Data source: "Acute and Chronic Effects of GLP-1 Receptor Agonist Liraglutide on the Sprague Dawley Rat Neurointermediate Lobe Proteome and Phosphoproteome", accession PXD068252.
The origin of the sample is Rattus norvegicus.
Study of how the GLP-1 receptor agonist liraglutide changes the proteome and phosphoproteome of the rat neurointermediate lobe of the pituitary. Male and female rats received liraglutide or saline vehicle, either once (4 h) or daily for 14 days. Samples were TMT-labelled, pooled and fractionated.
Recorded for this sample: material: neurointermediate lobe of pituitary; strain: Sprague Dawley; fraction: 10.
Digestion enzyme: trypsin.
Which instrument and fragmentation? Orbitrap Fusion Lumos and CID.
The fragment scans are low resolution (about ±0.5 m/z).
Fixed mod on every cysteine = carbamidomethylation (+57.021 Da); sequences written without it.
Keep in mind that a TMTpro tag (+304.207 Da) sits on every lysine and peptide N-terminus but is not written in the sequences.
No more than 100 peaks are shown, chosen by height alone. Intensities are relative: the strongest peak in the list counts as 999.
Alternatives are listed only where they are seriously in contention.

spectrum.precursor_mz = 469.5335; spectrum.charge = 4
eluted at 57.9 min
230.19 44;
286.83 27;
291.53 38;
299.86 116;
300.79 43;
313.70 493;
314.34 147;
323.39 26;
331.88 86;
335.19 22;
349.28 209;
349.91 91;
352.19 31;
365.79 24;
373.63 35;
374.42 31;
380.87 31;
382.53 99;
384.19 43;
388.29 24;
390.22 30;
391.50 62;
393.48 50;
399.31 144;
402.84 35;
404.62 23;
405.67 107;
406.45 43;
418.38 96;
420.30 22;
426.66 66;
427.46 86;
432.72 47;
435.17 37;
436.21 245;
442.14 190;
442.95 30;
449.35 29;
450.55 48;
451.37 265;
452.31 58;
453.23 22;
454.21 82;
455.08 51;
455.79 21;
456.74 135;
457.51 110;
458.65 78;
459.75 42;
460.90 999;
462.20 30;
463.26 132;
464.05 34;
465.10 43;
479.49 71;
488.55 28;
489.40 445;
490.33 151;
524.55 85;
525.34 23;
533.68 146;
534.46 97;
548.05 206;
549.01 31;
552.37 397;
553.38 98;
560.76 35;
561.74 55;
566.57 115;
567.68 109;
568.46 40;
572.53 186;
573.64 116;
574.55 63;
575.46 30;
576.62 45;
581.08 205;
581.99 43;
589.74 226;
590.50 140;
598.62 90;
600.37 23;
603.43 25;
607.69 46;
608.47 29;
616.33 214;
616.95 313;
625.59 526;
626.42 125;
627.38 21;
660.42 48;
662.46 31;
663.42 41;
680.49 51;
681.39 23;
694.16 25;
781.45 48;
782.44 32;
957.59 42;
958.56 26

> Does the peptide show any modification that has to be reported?
No modifications to list.

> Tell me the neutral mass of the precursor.
Using (m/z − 1.00728) × 4, the mass is 1874.105 Da.

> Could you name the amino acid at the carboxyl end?
Lysine (K)

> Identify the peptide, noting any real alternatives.
#1 LAHALFHTQTK [99%]

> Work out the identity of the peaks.
313.70 b3++, 349.28 b4++, 405.67 b5++, 418.38 b1, 442.14 b9+++, 451.37 y1, 452.31 y1 iso1, 463.26 y9+++, 489.40 b2, 490.33 b2 iso1, 533.68 y6++, 548.05 b7++, 552.37 y2, 553.38 y2 iso1, 589.74 y7++ or b8-H2O++, 598.62 b8++, 625.59 y8++, 680.49 y3, 681.39 y3 iso1, 781.45 y4, 957.59 b6, 958.56 b6 iso1

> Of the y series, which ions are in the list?
y1, y2, y3, y4, y6, y8 and y9.

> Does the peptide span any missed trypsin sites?
No missed sites.

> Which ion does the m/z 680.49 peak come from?
It is y3 at m/z 680.49: the last 3 residues (QTK), charge 1+.